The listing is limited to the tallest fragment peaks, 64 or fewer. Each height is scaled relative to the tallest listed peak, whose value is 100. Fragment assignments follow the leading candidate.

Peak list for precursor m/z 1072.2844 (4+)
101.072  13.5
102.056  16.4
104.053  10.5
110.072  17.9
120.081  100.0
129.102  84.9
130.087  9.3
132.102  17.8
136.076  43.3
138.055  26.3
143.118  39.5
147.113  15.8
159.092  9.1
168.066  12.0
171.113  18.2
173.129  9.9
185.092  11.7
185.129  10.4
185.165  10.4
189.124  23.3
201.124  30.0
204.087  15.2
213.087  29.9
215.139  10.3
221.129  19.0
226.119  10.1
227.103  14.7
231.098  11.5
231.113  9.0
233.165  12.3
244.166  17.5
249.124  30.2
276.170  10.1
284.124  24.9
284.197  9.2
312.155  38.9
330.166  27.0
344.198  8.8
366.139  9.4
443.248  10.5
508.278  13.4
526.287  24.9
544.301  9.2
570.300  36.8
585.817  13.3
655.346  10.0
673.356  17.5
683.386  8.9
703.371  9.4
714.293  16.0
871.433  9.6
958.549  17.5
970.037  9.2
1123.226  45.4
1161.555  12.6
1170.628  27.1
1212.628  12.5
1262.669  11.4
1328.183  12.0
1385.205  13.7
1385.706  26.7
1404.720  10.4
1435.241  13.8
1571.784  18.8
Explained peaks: 570.300 = y5, 683.386 = y6 +I, 958.549 = y8 +FK, 1170.628 = y10 +PD, 585.817 = y10^2, 1404.720 = y12 +SF, 1212.628 = y21^2, 1385.205 = y24^2 +DMV, 1123.226 = y30^3, 1161.555 = y31^3 +D, 231.098 = b2 +ET, 330.166 = b3 +V, 443.248 = b4 +L, 544.301 = b5 +T, 213.087 = b2-H2O, 312.155 = b3-H2O, 526.287 = b5-H2O, 673.356 = b6-H2O, 102.056 = a1, 143.118 = int(IG-CO), 171.113 = int(IG), 173.129 = int(TV-CO), 185.092 = int(PS), 201.124 = int(TV), 215.139 = int(LT), 221.129 = int(TF-CO), 227.103 = int(PE), 231.113 = int(TF-H2O), 249.124 = int(TF), 276.170 = int(FK), 284.124 = int(PEG), 284.197 = int(IGI), 104.053 = imm(M), 110.072 = imm(H), 120.081 = imm(F), 1385.706 = y24^2+i
Best match: ETVLTFIDPEGSEVDMVEEIDHIGIISFPDFKIPSNPR
Match confidence: 90%
Molecular formula: C193H297N45O63S
Mass error: -1.3 ppm
Bond coverage: 13 of 37
Protein match: Complement C5 (C5, P01031)
Residues: 158-195
Organism: Homo sapiens
Residues the ladder does not order: E1-T2, F6-I7, P9-V14, D15-V17, E18-I26, S27-F28, P29-D30, F31-K32, P34-R38

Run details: Sample: Homo sapiens. Sample details: material: blood plasma; clinical group: obesity; extract: undepleted plasma digest. The protein sample was treated with trypsin for digestion. Method used for fragmentation: HCD.